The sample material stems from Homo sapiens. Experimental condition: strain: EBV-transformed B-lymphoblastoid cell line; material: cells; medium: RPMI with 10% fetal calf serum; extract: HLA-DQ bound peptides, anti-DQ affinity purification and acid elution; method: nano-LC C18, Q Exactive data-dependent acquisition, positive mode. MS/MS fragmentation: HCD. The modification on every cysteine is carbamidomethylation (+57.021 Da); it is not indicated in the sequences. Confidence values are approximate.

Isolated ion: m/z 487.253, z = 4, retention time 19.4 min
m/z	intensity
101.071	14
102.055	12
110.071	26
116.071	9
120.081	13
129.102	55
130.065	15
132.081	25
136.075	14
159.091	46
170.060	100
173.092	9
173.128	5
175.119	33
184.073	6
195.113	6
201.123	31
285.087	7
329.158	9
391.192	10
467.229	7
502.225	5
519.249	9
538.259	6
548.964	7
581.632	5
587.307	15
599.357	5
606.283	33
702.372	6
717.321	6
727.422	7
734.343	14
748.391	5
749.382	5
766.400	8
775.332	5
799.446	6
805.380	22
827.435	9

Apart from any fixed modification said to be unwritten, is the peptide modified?
No, nothing to report.

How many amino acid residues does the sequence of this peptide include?
16 residues in total.

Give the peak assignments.
175.119 [y1], 391.192 [y3], 519.249 [y4], 606.283 [y5], 734.343 [y6], 805.380 [y7], 702.372 [y12++], 766.400 [y13++], 548.964 [y14+++], 587.307 [y15+++], 502.225 [y4-NH3], 717.321 [y6-NH3], 101.071 [immonium Q], 159.091 [immonium W]

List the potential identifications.
WDLQTRNVKAQSQTDR
How sure: 99%
Competing matches: none in contention

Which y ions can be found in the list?
y1, y3, y4, y5, y6, y7, y12, y13, y14 and y15.

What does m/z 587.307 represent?
The peak at m/z 587.307 is y15+++: the last 15 residues (DLQTRNVKAQSQTDR), charge 3+.